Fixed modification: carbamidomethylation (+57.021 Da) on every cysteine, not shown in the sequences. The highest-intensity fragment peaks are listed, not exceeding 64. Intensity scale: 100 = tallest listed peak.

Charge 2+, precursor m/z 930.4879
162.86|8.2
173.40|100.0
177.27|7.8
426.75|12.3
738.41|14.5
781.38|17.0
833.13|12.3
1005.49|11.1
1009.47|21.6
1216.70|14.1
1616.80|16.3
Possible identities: {"LWSDAAHLDIPAPTGAPK": "60%"}
Observed mass: 1858.961 Da
Peak assignments:
162.86|8.2 = ?
173.40|100.0 = ?
177.27|7.8 = ?
426.75|12.3 = ?
738.41|14.5 = y8
781.38|17.0 = b7
833.13|12.3 = ?
1005.49|11.1 = ?
1009.47|21.6 = b9
1216.70|14.1 = ?
1616.80|16.3 = b16

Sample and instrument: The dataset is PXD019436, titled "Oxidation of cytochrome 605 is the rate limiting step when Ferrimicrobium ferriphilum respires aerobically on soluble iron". Sample organism: Ferrimicrobium acidiphilum DSM 19497. Conditions of this sample: run type: fraction series; strain: DSM 19497; material: cells; fraction: basic reverse phase fraction 11. Proteolysis was carried out with trypsin. Acquisition: HCD on Orbitrap Fusion.